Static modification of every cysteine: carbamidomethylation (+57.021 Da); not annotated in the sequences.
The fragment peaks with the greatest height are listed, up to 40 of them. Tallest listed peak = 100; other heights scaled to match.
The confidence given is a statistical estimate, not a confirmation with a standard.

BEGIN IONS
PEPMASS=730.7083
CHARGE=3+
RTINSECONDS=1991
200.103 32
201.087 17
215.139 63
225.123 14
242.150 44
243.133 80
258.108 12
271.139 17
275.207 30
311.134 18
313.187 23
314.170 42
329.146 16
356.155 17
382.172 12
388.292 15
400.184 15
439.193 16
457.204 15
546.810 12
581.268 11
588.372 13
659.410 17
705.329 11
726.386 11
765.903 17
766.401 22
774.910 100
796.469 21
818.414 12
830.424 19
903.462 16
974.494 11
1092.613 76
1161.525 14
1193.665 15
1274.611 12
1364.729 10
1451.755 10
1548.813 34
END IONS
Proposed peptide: LQ[+0.9840]AAGAEPSGNTPAQHAAEIKK [fair]; LQAAGAEPSGNTPAQHAAEIKK as its M+1 isotope [speculative]
Protein's organism: Cupriavidus metallidurans
Peak assignments under the best match: y2 at 275.207; y3 at 388.292; y5 at 588.372; y6 at 659.410; y7 at 796.469; y10 at 1092.613; y10^2+ at 546.810; y11 at 1193.665; y13 at 1364.729; y14 at 1451.755; y14^2+ at 726.386; y15 at 1548.813; y15^2+ at 774.910; y18^2+ at 903.462; y20^2+ at 974.494; b2 at 243.133; b3 at 314.170; y15-18^2+ at 765.903; y15-17^2+ at 766.401; y16-18^2+ at 830.424; b2-18 at 225.123; a2 at 215.139; internal AQ at 200.103; internal Q[+0.9840]A at 201.087; internal GAE at 258.108; internal AAGA at 271.139; internal Q[+0.9840]AAG at 329.146; internal PSGN at 356.155; internal PSGNT at 457.204

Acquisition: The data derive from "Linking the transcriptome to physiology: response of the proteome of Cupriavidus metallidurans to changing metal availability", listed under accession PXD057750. The sample derives from Cupriavidus metallidurans CH34. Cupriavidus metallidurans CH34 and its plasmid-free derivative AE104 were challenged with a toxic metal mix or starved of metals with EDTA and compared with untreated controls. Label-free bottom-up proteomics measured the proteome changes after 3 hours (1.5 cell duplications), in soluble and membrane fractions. Experimental condition: medium: Tris-buffered mineral salt medium with sodium gluconate. Digestion of the proteins employed trypsin. For these measurements the instrument was Orbitrap Exploris 480 and fragmentation was done by HCD.